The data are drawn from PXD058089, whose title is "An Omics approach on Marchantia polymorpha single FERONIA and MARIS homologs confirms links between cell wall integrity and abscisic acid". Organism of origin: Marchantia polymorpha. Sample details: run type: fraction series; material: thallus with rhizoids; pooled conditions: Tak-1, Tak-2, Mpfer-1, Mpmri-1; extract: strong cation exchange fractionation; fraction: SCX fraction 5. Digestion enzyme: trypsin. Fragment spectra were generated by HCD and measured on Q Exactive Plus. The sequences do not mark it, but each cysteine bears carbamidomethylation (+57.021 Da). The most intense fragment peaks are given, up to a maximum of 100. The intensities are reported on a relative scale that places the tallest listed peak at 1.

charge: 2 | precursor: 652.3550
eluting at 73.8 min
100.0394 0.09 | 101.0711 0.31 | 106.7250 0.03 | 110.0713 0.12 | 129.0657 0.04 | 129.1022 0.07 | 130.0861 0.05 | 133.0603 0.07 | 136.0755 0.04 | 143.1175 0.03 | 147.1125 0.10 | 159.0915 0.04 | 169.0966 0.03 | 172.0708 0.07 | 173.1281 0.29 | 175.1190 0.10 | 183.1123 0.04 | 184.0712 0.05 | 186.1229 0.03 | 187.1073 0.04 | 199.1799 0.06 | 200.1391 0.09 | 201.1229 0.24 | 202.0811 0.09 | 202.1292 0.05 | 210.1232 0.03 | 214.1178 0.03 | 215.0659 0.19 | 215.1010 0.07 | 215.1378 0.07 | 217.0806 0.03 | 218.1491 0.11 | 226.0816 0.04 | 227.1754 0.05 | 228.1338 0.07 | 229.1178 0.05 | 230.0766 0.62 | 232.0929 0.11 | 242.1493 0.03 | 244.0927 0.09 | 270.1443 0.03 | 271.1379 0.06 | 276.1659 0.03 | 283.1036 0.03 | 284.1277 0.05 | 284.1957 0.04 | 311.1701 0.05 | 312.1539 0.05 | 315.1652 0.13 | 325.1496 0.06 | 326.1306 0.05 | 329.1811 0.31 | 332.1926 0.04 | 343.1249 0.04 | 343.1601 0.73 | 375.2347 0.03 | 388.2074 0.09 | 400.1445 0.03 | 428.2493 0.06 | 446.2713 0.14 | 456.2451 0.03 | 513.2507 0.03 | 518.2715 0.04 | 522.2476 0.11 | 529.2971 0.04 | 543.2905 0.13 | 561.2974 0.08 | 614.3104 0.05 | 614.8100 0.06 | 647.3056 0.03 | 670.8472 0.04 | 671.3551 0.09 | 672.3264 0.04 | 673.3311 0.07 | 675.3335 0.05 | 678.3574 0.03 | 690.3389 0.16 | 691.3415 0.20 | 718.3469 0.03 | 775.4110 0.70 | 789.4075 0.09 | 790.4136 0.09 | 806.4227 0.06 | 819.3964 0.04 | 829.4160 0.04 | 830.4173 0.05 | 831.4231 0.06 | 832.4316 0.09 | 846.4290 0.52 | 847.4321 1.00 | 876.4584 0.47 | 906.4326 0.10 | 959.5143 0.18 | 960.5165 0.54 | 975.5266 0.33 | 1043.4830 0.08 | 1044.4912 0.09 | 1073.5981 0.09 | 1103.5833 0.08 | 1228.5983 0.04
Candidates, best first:
- SLQVTPTAMLSR: 95%
Monoisotopic mass: 1302.6966 Da
Precursor mass error: -0.9 ppm
Matched intensity: 28%
Bond coverage: 7 of 11
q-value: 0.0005
Observed mass: 1302.695 Da
Order not fixed by the main ion series: S1-L2, T7-M9, L10-S11
Assigned peaks:
101.0711 Imm-Q
173.1281 a2+
175.1190 y1+
183.1123 b2-H2O+
201.1229 b2+
270.1443 int PTA
311.1701 b3-H2O+
312.1539 b3-NH3+
329.1811 b3+
375.2347 y3+
388.2074 y7++
428.2493 b4+
529.2971 b5+
543.2905 y10-H2O++
678.3574 y6+
775.4110 y7+
876.4584 y8+
975.5266 y9+
1103.5833 y10+